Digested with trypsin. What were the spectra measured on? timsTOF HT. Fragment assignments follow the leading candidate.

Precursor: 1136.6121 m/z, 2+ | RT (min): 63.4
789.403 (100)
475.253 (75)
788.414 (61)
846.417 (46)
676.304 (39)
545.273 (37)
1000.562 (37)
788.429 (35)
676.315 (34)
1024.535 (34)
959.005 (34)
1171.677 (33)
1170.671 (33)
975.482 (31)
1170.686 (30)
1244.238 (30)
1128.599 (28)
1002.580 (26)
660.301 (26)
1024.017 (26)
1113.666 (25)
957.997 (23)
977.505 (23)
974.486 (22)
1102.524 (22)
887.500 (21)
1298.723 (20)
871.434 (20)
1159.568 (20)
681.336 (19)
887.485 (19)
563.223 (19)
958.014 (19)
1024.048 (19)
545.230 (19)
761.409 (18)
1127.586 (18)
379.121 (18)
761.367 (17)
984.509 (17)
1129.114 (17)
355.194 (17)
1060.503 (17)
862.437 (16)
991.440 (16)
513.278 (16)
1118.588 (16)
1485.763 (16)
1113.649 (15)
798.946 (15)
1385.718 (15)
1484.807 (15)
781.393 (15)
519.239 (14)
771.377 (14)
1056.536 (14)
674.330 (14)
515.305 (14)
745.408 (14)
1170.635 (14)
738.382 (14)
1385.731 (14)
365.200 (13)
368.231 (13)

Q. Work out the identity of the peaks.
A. 475.25: y(5), 788.41: y(8) +EAI, 887.49: y(9) +V, 1000.56: y(10) +L, 1113.65: y(11) +L, 1170.67: y(12) +G, 1298.72: y(13) +Q, 798.95: y(16)^2+ +LGQ, 958.00: y(19)^2+ +C(+57.02)SA, 676.32: b(6), 789.40: b(7) +L, 846.42: b(8) +G, 974.49: b(9) +Q, 1102.52: b(10) +Q, 1159.57: b(11) +G, 1385.73: b(13) +LL, 1484.81: b(14) +V, 771.38: b(7)-H2O, 761.41: a(7), 1127.59: prec-H2O^2+, 1171.68: y(12) M+1

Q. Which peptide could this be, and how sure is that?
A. IIMC(+57.02)SALGQQGLLVEAIEAGAK [0.99]

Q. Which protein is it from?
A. Chemotaxis protein CheY (NEF87_000982, A0ABY6HP83), residues 83 to 104.

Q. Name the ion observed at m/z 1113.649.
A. m/z 1113.649 is identified as y(11), representing the last 11 residues (LLVEAIEAGAK), charge 1+.

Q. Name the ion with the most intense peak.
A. Identity of m/z 789.403: b(7) - the first 7 residues (IIMCSAL), charge 1+.